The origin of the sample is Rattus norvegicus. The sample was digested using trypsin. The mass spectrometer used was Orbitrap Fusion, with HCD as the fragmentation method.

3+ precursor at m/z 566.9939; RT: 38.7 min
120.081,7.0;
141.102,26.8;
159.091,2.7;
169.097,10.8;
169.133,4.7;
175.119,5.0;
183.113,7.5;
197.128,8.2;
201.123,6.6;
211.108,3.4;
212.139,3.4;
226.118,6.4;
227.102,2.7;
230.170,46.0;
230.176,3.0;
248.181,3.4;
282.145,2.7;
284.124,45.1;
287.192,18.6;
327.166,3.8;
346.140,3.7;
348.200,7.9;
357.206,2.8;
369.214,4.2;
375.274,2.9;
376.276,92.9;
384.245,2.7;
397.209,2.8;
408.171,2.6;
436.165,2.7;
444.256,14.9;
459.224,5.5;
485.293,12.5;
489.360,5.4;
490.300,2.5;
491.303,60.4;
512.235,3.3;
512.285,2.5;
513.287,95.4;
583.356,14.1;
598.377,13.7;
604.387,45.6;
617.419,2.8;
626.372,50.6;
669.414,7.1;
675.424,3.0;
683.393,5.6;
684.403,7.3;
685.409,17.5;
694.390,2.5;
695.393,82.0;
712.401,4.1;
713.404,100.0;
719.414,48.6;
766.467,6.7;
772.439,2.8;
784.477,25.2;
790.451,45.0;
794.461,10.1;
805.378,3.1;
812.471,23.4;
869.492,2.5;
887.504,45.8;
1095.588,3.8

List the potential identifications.
(+229.16)-GPEISVPADLDK(+229.16)
Match confidence: 99%
Also possible: none close

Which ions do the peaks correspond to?
  376.276 y1
  491.303 y2
  604.387 y3
  719.414 y4
  790.451 y5
  887.504 y6
  444.256 y6^2+
  287.192 b1
  384.245 b2
  513.287 b3
  626.372 b4
  713.404 b5
  812.471 b6
  1095.588 b9
  772.439 y5-H2O
  869.492 y6-H2O
  695.393 b5-H2O
  794.461 b6-H2O
  485.293 a3
  598.377 a4
  685.409 a5
  784.477 a6
  141.102 internal PA-CO
  169.097 internal PA
  169.133 internal VP-CO
  183.113 internal IS-H2O
  197.128 internal VP
  201.123 internal IS
  227.102 internal PE
  284.124 internal PAD
  397.209 internal PADL
  512.235 internal PADLD
  230.170 whole tag

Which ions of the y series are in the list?
y1, y2, y3, y4, y5 and y6.

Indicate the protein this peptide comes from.
Utrophin (Utrn, G3V7L1), residues 2209 to 2220.